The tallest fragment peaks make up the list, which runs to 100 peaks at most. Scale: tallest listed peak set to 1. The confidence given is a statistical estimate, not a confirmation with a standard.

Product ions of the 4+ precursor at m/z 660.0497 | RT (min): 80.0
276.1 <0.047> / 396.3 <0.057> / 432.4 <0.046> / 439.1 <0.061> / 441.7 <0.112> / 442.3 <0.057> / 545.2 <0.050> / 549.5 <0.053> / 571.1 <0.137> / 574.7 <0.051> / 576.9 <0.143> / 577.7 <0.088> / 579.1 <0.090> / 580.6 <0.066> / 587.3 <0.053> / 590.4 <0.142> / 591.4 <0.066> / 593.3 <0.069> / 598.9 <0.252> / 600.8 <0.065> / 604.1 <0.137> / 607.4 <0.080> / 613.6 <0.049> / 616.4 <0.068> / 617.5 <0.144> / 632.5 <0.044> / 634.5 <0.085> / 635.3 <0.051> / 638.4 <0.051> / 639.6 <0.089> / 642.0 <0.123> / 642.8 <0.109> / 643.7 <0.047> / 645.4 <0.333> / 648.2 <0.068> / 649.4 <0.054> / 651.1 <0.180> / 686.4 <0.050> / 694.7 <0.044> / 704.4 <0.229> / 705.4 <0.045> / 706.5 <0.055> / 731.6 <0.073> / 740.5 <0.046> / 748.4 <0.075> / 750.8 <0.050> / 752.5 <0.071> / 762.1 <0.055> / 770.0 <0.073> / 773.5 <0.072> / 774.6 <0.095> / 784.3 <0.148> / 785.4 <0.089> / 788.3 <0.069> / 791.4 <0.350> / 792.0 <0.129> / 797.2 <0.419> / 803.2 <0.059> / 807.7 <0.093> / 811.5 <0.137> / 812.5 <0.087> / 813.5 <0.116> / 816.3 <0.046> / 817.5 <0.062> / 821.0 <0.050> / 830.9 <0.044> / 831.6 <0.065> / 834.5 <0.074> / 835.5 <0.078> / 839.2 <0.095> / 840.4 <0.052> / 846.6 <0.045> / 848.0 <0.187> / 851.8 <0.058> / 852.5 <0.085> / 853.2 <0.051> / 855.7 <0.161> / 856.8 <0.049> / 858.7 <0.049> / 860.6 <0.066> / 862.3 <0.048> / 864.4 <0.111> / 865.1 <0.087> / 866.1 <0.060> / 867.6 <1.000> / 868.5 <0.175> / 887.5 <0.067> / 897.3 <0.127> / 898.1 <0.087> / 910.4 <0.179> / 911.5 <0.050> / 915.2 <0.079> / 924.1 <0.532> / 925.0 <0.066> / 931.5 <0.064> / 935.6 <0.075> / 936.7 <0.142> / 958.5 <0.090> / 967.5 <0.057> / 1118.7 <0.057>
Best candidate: TFYHFDVPDEHDTEISNSNIEK [confident, 99%]
Modified residues: none
Molecular formula: C116H165N29O42
Error: +1.1 ppm
Matched intensity: 38%
Bonds covered: 8 of 21
Source protein: Uncharacterized protein (NWMN_1237, A0A0H3K7W8)
Residues: 135-156
Organism: Staphylococcus aureus
Residues whose order the peaks leave open: T1-F2, Y3-D6, P8-E14, S18-I20, E21-K22
Fragment assignments: y2 at 276.1 | y15^3 at 576.9 | y5 at 590.4 | y5 13C at 591.4 | b16^3 at 645.4 | y6 at 704.4 | y6 13C at 705.4 | y7-H2O at 773.5 | y7 at 791.4 | y20^3 at 797.2 | b6 at 811.5 | b6 13C at 812.5 | y15^2 at 864.4 | b14^2 at 867.6 | b7 at 910.4 | b7 13C at 911.5 | b15^2 at 924.1 | b16-H2O^2 at 958.5

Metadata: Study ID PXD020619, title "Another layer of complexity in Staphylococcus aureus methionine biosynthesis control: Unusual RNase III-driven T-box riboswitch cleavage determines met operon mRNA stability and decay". The sample analysed here came from Staphylococcus aureus subsp. aureus str. Newman. Sample details: strain: Newman; material: cells; medium: chemically defined medium without methionine; treatment: methionine addition after methionine deprivation; dose: 10 mM methionine; time: 240 min after methionine addition; method: Orbitrap Elite, label-free. The proteins had been digested by trypsin. Which fragmentation method? CID. Fragment m/z values are accurate only to about 0.5.